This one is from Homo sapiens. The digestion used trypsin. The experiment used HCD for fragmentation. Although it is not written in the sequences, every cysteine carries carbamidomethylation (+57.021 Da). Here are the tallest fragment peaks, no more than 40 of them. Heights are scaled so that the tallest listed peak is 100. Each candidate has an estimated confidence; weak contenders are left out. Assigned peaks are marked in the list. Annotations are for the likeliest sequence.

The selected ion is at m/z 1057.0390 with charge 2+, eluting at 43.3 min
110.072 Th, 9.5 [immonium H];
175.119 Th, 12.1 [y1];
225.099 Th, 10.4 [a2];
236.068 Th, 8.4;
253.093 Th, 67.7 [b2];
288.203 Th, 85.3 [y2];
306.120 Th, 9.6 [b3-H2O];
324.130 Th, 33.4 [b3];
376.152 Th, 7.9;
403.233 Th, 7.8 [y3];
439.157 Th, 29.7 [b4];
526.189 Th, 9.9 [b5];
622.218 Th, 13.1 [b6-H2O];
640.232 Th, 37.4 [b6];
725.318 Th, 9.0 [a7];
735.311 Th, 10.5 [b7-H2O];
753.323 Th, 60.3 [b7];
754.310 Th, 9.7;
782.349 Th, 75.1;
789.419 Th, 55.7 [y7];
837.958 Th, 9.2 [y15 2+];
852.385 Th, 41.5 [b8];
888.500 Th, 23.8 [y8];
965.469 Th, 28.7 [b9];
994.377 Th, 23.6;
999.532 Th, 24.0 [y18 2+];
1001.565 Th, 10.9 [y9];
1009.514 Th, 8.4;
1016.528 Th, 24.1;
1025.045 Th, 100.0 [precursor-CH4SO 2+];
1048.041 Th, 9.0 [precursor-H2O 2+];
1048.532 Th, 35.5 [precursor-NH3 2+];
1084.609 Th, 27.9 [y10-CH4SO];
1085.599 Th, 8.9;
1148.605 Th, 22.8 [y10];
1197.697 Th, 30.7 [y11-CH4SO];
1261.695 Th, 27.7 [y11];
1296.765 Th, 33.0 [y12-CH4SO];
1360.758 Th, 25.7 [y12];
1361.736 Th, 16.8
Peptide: DHADSNIVIM[+15.9949]LVGNKSDLR
Estimated confidence: 0.99
Modifications: oxidation on M10; Chemical formula: C88H149N27O31S; Precursor mass error: +0.0 ppm; Explained intensity: 83%; Bonds covered: 15 of 18; Residues whose order the peaks leave open: G13-S16